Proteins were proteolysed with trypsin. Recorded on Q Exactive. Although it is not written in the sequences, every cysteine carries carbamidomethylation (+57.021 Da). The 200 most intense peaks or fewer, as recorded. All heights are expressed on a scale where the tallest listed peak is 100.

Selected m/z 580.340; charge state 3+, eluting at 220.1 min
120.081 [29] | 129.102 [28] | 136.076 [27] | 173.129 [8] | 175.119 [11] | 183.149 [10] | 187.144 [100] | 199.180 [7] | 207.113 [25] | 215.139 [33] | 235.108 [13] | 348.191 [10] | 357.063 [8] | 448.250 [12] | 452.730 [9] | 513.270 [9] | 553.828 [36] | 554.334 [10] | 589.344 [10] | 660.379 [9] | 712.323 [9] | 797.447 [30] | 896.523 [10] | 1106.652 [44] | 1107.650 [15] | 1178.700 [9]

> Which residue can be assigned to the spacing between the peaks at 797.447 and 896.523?
The spacing comes out at 99.076. That corresponds to valine (V), residue mass 99.068.

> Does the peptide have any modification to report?
None.

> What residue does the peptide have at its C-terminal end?
That is arginine (R).

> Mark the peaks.
y1 +R 175.119; y5 660.379; y6 +H 797.447; y7 +V 896.523; y9 +PI 1106.652; y9(2+) 553.828; y10(2+) +A 589.344; b2 +TL 215.139; a2 187.144; internal AY-CO 207.113; internal AY 235.108; internal LAY 348.191; Y immonium 136.076; y9(2+)+i 554.334; y9+i 1107.650

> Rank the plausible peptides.
TLAYLAPIVHLLQMR
Confidence: secure

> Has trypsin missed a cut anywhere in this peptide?
Missed sites: 0.

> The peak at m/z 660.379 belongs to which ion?
What appears at m/z 660.379 is y5, namely the last 5 residues (LLQMR), charge 1+.